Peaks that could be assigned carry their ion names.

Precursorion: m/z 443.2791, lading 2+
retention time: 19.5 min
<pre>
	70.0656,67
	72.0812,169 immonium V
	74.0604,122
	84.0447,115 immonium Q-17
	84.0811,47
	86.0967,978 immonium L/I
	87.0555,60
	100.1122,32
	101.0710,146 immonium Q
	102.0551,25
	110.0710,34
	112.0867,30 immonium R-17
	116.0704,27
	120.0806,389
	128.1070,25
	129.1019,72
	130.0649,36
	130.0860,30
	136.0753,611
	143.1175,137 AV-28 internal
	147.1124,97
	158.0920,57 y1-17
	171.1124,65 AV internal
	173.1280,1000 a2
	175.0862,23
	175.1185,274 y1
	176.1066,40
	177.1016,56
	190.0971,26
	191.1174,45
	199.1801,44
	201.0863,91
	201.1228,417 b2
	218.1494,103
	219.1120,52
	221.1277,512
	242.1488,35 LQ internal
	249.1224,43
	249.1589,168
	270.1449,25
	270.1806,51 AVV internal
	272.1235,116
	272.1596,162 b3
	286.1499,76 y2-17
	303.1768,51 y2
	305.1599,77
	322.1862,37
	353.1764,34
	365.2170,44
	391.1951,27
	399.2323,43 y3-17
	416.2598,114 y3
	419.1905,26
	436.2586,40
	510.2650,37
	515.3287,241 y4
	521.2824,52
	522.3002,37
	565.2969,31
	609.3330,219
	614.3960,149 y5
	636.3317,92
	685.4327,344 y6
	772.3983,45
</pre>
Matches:
* SLAVVLQR | almost certain, 99%
Elemental formula: C39H72N12O11
Calculated mass: 884.5444 Da
Peptide ends: one end was not made by the enzyme
Stretches of unproven order: S1-L2

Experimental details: The protein sample was treated with trypsin for digestion. Spectra were acquired by HCD fragmentation.